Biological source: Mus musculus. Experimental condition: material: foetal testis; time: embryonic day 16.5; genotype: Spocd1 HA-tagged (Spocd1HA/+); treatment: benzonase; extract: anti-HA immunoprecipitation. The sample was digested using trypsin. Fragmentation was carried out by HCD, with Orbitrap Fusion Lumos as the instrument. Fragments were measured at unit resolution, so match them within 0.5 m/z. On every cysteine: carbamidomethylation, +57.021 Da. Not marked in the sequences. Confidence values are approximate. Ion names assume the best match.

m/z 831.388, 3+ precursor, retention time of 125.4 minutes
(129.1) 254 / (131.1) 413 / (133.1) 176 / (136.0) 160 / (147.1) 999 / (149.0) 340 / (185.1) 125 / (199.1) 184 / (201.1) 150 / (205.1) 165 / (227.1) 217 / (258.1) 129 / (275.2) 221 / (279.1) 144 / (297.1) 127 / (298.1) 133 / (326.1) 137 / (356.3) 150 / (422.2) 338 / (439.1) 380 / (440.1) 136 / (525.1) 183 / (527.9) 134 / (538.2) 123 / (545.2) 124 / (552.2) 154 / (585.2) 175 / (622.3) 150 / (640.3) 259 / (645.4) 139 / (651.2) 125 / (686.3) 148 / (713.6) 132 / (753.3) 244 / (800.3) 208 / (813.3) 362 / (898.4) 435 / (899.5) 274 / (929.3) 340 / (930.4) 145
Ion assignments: 147.1: y1; 275.2: y2; 422.2: y3; 585.2: y4; 686.3: y5; 800.3: y6; 929.3: y7; 545.2: y8(2+); 651.2: y10(2+); 201.1: b2; 525.1: b5; 640.3: b6; 753.3: b7; 129.1: y1-H2O; 258.1: y2-NH3; 297.1: b3-H2O; 298.1: b3-NH3; 622.3: b6-H2O; 136.0: imm Y; 930.4: y7+i
Likeliest peptide: LSNPLDICYDVLCENTYFQK, confident
Molecular formula: C110H166N26O36S2
Calculated monoisotopic mass: 2491.1399 Da
Explained intensity: 52%
Bonds covered: 13 of 19
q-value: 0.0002
Protein: WD repeat-containing protein 11 (Wdr11, Q8K1X1)
Location: 958-977
Measured neutral mass: 2491.142 Da